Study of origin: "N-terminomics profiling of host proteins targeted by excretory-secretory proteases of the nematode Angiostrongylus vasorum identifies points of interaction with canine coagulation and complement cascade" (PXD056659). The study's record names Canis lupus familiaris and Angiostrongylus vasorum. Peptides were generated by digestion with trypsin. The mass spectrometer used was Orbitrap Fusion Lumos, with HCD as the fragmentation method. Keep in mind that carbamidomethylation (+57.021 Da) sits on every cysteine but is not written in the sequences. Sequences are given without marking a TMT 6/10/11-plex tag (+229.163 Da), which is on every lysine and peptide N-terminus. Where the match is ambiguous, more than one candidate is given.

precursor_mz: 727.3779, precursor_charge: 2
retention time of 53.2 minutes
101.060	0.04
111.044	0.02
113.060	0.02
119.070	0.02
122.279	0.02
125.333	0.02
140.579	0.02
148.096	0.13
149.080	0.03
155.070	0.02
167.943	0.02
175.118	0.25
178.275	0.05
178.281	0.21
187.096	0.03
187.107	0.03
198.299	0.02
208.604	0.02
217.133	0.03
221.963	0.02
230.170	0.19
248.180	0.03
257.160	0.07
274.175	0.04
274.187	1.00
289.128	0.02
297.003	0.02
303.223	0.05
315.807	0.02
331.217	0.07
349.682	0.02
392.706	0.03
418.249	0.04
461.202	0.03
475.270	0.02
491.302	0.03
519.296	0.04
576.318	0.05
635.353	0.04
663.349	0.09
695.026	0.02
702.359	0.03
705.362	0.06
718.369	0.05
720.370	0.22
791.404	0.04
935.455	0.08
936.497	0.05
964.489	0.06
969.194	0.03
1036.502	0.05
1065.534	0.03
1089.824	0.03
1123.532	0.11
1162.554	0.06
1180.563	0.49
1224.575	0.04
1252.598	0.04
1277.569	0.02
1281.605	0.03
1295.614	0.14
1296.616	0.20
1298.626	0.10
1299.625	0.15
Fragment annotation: 175.118 = y1 +R, 274.187 = y2 +V, 791.404 = y7, 935.455 = y9 +GS, 1036.502 = y10 +T, 1123.532 = y11 +S, 331.217 = b1 +T, 418.249 = b2 +S, 519.296 = b3 +T, 576.318 = b4 +G, 663.349 = b5 +S, 720.370 = b6 +G, 964.489 = b8 +PF, 1065.534 = b9 +T, 1180.563 = b10 +D, 257.160 = y2-17, 702.359 = b6-18, 1162.554 = b10-18, 303.223 = a1, 491.302 = a3, 635.353 = a5, 936.497 = a8, 718.369 = precursor-18(2+), 461.202 = int PFTD, 230.170 = cleaved tag
Rank 1: TSTGSGPFTDVR
Assignment confidence: 0.99
Modifications: only the fixed ones
Elemental formula: C59[13C]4H101N16[15N]O22
Calculated mass: 1452.7412 Da
Error: +0.1 ppm
Cleavages seen: 10 of 11
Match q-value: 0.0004
Measured neutral mass: 1452.741 Da
Termini: one end was not made by the enzyme
Stretches of unproven order: P7-F8